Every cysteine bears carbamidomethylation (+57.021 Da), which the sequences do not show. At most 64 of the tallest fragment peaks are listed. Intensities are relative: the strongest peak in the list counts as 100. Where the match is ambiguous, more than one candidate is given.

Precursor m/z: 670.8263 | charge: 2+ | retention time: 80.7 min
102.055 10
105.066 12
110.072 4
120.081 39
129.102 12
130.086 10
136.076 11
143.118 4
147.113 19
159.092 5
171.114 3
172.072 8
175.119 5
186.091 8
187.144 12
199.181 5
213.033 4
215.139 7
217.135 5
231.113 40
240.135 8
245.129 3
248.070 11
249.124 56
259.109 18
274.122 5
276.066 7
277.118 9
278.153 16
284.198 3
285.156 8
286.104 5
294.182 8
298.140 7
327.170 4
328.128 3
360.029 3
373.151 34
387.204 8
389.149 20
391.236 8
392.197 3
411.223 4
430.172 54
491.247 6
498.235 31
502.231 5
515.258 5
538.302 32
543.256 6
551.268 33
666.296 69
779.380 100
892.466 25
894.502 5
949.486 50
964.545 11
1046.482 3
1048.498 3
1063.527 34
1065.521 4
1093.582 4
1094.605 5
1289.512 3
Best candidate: EFNGLIDCLMK via the M+1 peak - 90%
PTMs: only the fixed ones; Molecular formula: C58H94N14O18S2; Bond coverage: 9 of 10; Residues whose order the peaks leave open: E1-F2
Peak labels: 147.113 (y1) | 278.153 (y2) | 391.236 (y3) | 551.268 (y4) | 666.296 (y5) | 779.380 (y6) | 892.466 (y7) | 949.486 (y8) | 1063.527 (y9) | 277.118 (b2) | 129.102 (y1-H2O) | 130.086 (y1-NH3) | 259.109 (b2-H2O) | 373.151 (b3-H2O) | 430.172 (b4-H2O) | 543.256 (b5-H2O) | 102.055 (a1) | 249.124 (a2) | 143.118 (int. GL-CO) | 171.114 (int. GL) | 172.072 (int. NG) | 248.070 (int. DC-CO) | 274.122 (int. CL) | 276.066 (int. DC) | 284.198 (int. GLI) | 285.156 (int. NGL) | 389.149 (int. IDC) | 502.231 (int. LIDC) | 120.081 (immonium F)

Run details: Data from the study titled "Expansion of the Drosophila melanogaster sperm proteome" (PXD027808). Source organism: Drosophila melanogaster. Experimental condition: strain: w1118; material: sperm from seminal vesicles; time: 7 days old; medium: cornmeal medium. Enzymatic digestion was performed using trypsin. Instrument for these spectra: Q Exactive.